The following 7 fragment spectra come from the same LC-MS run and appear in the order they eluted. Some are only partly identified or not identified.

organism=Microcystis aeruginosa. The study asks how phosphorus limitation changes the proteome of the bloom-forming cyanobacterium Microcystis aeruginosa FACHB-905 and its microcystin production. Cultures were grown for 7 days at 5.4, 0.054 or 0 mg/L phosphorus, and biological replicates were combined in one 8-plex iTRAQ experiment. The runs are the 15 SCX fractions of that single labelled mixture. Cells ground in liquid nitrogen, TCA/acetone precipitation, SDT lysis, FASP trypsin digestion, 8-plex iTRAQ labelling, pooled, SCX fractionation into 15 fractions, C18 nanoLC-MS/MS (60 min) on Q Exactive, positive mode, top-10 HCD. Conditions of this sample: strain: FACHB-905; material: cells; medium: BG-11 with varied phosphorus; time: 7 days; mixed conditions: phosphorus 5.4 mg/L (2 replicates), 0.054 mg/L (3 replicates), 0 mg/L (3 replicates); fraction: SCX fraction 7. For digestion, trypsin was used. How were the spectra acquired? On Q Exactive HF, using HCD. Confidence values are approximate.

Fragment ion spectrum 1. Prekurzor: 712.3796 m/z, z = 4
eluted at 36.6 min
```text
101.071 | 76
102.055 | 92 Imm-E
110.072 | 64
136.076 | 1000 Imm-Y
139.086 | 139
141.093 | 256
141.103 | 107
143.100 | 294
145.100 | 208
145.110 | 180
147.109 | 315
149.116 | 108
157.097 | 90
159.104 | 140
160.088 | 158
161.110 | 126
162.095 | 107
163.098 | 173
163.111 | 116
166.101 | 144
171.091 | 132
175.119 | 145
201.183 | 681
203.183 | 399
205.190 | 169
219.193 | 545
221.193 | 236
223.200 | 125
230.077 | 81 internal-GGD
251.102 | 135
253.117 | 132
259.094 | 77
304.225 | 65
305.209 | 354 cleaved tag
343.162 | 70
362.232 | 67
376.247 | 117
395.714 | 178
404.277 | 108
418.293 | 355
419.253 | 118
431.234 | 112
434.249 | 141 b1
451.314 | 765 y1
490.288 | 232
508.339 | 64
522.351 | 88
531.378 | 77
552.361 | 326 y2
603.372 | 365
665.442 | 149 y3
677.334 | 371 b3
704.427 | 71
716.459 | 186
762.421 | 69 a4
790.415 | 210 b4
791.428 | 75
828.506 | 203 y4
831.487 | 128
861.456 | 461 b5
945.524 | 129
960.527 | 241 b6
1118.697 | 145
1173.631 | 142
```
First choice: (+304.21)-EENLAVIGGGDSAAEEAVYLTK(+304.21) with an M+2 precursor
Assignment confidence: 90%
Close rivals: none close
Modifications: an iTRAQ 8-plex tag on the N-terminus and an iTRAQ 8-plex tag on K22
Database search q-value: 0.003
Order taken from the database: E2-N3, I7-V18

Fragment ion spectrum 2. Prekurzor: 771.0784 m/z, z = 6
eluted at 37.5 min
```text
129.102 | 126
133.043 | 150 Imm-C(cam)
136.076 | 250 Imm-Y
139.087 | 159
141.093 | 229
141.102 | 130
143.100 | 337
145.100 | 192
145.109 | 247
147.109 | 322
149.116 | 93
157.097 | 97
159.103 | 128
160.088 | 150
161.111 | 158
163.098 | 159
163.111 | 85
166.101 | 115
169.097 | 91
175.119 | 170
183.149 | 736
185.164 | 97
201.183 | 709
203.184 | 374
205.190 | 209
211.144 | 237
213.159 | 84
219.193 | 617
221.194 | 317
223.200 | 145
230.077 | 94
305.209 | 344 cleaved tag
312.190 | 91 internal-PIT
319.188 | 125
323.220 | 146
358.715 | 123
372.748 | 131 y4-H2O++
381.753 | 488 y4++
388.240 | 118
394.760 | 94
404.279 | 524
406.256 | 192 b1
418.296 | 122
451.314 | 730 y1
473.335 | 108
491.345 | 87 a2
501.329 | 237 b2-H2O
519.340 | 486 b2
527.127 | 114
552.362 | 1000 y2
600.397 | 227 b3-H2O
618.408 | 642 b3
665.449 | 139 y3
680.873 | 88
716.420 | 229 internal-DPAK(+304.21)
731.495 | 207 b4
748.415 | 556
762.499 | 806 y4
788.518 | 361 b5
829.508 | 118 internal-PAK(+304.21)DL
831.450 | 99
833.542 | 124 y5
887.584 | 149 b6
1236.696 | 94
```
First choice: (+304.21)-TIVLGVNDNEYDPAK(+304.21)DLIVSNASC(+57.02)TTNC(+57.02)LAPITK(+304.21) with an M+2 precursor
Assignment confidence: 40%
Close rivals: (+304.21)-TIVLGVNDN(+0.98)EYDPAK(+304.21)DLIVSNASC(+57.02)TTNC(+57.02)LAPITK(+304.21) with an M+1 precursor [20%]; (+304.21)-TIVLGVN(+0.98)DNEYDPAK(+304.21)DLIVSNASC(+57.02)TTNC(+57.02)LAPITK(+304.21) with an M+1 precursor [15%]; (+304.21)-TIVLGVNDNEYDPAK(+304.21)DLIVSN(+0.98)ASC(+57.02)TTNC(+57.02)LAPITK(+304.21) with an M+1 precursor [10%]; none of these [15%]
Either deamidation, or the instrument picked a heavier isotope.

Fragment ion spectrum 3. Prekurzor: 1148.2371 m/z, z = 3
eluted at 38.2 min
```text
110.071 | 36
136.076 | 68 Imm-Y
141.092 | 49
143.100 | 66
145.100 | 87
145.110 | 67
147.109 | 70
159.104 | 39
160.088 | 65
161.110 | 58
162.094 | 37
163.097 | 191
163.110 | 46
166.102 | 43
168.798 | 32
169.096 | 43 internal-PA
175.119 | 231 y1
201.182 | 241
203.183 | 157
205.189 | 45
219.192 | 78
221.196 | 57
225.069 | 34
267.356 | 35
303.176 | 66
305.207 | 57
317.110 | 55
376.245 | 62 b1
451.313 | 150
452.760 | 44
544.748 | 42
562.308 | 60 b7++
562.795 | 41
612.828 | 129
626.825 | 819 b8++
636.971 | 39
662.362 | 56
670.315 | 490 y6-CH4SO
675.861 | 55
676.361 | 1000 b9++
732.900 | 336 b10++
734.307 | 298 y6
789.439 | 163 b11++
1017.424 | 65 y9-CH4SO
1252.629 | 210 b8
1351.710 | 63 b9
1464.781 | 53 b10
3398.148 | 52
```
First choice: (+304.21)-ALREEGYEVILVNSNPASIMTDPEM(+15.99)ADR with an M+2 precursor
Assignment confidence: 85%
Close rivals: none of these [15%]
Modifications: an iTRAQ 8-plex tag on the N-terminus and oxidation on M25
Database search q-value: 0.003
Order taken from the database: L2-Y7, V12-D22, P23-D27

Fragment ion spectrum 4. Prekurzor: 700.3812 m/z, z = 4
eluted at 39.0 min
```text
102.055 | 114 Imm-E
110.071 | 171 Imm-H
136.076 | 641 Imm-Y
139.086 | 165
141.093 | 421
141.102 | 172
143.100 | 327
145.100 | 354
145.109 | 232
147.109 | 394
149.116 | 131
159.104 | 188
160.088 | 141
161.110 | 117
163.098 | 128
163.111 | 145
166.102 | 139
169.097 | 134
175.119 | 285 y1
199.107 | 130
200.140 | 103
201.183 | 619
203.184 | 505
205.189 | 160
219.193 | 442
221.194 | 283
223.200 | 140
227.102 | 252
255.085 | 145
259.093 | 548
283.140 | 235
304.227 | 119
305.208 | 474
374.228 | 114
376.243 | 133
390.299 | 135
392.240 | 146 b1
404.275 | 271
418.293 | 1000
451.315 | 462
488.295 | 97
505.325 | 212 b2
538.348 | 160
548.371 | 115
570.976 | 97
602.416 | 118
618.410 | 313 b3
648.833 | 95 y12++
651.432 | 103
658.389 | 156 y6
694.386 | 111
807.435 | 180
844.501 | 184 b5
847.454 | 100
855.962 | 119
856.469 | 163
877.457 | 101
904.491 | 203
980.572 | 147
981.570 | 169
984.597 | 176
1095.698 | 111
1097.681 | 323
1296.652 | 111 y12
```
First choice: (+304.21)-SILPEYPADIVDGSEHIVALAER
Assignment confidence: 45%
Close rivals: none of these [55%]

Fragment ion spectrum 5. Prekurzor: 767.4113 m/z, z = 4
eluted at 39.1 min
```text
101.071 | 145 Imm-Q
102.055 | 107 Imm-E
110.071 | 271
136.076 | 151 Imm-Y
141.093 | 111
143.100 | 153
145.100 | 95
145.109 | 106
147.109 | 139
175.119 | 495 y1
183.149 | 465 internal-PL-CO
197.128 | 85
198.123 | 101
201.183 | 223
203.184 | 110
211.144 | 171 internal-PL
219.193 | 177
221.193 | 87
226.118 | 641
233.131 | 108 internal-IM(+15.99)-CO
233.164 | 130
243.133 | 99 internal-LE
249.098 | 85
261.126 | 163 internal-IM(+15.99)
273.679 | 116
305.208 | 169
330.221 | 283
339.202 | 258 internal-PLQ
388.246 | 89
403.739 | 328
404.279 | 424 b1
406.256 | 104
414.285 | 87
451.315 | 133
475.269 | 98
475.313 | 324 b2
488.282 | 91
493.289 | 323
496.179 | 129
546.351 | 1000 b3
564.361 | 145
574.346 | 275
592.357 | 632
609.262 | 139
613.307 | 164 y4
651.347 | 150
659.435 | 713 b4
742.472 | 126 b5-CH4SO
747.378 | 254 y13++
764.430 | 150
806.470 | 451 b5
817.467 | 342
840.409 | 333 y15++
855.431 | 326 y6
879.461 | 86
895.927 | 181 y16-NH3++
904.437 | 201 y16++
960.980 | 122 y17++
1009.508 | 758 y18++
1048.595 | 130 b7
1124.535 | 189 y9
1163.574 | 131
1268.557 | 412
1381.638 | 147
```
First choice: (+304.21)-VAAIM(+15.99)LEPLQGEGGVRPGDIEYFQR with an M+1 precursor
Assignment confidence: 99%
Close rivals: none close
Modifications: an iTRAQ 8-plex tag on the N-terminus and oxidation on M5
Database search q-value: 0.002
Order taken from the database: L6-E7, G11-E12, G13-R16, P17-D19, I20-E21, Y22-Q24

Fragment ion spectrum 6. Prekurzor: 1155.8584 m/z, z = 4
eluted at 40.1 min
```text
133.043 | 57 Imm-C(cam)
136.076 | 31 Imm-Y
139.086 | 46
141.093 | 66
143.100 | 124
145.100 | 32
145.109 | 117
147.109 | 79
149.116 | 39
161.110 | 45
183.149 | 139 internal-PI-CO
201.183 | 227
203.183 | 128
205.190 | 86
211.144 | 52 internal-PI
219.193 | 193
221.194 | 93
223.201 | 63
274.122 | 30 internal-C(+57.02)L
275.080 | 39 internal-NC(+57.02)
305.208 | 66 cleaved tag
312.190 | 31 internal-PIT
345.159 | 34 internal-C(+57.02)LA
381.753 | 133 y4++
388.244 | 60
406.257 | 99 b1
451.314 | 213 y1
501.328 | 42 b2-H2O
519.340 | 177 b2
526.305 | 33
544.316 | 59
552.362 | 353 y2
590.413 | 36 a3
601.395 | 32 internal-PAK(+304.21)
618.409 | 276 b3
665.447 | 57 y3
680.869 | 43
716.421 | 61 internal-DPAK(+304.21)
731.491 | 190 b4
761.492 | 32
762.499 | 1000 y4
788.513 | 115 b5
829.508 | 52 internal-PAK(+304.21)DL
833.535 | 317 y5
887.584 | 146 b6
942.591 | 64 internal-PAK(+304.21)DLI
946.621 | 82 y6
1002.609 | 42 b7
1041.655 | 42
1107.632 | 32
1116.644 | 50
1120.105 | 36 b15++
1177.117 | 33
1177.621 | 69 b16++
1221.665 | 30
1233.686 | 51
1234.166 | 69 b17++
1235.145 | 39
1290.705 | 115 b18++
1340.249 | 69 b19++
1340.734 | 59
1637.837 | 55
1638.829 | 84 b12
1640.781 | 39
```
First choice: (+304.21)-TIVLGVN(+0.98)DNEYDPAK(+304.21)DLIVSNASC(+57.02)TTNC(+57.02)LAPITK(+304.21)
Assignment confidence: 60%
Close rivals: (+304.21)-TIVLGVNDN(+0.98)EYDPAK(+304.21)DLIVSNASC(+57.02)TTNC(+57.02)LAPITK(+304.21) [30%]
The fragments leave the site open.

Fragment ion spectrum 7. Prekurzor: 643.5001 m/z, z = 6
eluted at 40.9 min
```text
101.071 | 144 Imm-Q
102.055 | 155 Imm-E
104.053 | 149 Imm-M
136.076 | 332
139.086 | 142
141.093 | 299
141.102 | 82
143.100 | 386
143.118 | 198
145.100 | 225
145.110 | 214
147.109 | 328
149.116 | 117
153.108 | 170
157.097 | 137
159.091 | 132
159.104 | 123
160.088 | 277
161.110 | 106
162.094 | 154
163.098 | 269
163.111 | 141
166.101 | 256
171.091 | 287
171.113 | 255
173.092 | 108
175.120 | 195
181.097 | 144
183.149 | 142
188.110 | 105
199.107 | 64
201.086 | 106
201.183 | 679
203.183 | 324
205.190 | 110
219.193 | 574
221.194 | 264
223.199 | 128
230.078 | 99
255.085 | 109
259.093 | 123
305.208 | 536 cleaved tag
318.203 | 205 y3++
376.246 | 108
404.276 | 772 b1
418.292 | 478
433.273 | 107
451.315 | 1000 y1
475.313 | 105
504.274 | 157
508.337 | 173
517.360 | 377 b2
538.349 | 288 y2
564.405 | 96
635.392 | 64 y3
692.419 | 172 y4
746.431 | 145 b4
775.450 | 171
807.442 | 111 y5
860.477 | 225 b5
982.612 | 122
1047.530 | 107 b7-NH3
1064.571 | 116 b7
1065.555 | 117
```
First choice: (+304.21)-VINDNFGLAEGLM(+15.99)TTVHSMTATQPTVDGPSK(+304.21)
Assignment confidence: 45%
Close rivals: (+304.21)-VINDNFGLAEGLMTTVHSM(+15.99)TATQPTVDGPSK(+304.21) [45%]
The fragments leave the site open.